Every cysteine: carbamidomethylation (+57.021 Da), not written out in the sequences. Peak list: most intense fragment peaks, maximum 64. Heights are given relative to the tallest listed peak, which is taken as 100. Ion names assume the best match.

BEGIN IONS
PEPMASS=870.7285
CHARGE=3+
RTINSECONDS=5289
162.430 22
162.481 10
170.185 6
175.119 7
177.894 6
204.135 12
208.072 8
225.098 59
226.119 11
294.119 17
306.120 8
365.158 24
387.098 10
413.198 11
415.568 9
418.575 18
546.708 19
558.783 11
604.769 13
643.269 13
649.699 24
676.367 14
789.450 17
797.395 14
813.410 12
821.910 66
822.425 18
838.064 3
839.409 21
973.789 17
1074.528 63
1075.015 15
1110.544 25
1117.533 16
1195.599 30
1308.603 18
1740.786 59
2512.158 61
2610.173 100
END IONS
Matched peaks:
204.14,y2
225.10,b2
294.12,b3-H3PO4
365.16,b4-H3PO4
676.37,y6
789.45,y7
838.06,precursor-H3PO4(3+)
1074.53,y18(2+)
1195.60,y10
2610.17,precursor
First choice: SHS(ph)APQIQEDEIDQYLSKQEGK [fairly high]
Elemental formula: C107H169N30O44P
Monoisotopic mass: 2609.1647 Da
Cleavages seen: 6 of 21
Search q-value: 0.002
Residues the ladder does not order: S1-H2, S3-A4, P5-I12, D13-Y15, S17-E20, G21-K22

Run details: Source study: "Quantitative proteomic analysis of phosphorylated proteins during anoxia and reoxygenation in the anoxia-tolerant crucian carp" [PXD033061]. Sample origin: Carassius carassius. The sample: material: brain; extract: phosphopeptides (TiO2 enrichment). Peptides were generated by digestion with trypsin. Instrument of acquisition: Q Exactive.